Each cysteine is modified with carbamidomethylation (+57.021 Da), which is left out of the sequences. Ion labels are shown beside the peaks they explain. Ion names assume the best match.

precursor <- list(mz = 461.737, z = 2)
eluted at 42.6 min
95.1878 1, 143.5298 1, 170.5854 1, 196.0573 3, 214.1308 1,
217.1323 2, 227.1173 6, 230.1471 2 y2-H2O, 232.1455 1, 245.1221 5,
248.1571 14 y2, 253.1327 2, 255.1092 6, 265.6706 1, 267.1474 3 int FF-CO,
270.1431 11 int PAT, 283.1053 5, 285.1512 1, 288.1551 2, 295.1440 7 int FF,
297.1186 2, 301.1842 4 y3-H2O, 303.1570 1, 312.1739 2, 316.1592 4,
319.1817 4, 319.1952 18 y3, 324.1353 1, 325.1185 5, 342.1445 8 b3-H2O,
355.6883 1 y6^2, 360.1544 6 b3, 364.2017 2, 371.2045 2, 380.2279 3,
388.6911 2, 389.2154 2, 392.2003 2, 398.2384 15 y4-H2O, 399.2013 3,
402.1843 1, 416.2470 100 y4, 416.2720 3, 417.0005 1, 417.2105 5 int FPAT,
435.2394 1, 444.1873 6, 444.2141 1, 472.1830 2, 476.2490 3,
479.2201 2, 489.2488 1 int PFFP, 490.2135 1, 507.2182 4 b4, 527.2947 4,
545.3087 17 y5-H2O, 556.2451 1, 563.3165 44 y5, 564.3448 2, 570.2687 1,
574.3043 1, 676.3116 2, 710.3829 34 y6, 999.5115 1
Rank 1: DPFFPATK - 99%
Elemental formula: C45H63N9O12 | Explained intensity: 74% | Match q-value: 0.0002 | Order taken from the database: D1-P2, T7-K8

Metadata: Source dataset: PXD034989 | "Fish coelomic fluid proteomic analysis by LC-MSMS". The digest was prepared with trypsin. The instrument in this experiment was timsTOF Pro.